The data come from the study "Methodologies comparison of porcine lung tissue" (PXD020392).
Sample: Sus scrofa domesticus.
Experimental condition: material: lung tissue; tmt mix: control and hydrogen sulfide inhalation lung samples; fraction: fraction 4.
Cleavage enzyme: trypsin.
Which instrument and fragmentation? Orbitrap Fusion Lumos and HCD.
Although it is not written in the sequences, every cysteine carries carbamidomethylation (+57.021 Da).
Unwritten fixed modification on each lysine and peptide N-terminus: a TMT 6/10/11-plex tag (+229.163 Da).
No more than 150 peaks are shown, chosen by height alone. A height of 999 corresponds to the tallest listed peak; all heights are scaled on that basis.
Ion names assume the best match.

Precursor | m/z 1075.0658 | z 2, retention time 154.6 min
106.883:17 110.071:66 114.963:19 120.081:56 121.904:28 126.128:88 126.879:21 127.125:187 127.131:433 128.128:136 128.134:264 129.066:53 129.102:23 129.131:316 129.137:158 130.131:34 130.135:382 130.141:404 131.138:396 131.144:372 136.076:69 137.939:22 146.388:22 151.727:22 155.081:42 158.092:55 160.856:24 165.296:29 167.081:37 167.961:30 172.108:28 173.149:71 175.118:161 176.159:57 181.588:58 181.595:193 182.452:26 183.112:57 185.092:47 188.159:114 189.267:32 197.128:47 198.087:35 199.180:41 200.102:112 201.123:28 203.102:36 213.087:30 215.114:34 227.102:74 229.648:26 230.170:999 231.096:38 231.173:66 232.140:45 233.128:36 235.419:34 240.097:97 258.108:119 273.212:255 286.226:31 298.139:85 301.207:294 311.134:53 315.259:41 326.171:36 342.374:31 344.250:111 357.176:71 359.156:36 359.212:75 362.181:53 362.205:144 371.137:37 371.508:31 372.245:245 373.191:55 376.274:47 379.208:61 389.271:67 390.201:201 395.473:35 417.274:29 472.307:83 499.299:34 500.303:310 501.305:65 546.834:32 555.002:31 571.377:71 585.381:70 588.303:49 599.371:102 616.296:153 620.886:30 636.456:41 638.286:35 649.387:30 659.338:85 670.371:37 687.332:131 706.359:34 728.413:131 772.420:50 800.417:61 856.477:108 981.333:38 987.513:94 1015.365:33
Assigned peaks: 175.118 y1, 232.140 y2, 379.208 y3, 706.359 y6, 301.207 b1, 372.245 b2, 500.303 b3, 599.371 b4, 728.413 b5, 856.477 b6, 987.513 b7, 158.092 y1-NH3, 215.114 y2-NH3, 362.181 y3-NH3, 273.212 a1, 344.250 a2, 472.307 a3, 571.377 a4, 357.176 QVE internal, 359.156 TEQ internal, 373.191 QML internal, 120.081 F immonium, 230.170 intact tag, 126.128 reporter ion, 127.125 reporter ion, 127.131 reporter ion, 128.128 reporter ion, 128.134 reporter ion, 129.131 reporter ion, 129.137 reporter ion, 130.131 reporter ion, 130.135 reporter ion, 130.141 reporter ion, 131.138 reporter ion, 131.144 reporter ion, 231.173 intact tag isotope, 501.305 b3 isotope
Top candidate: AAQVEQMLLTEQAQFGR
Confidence in the match: confident
Other candidates: -
Modifications: only the fixed ones
Elemental formula: C90[13C]4H154N25[15N]O29S
Theoretical neutral mass: 2148.1200 Da
Mass error: -1.4 ppm
Share of listed intensity explained: 64%
Bonds covered: 11 of 16
Order taken from the database: L8-E11, Q12-Q14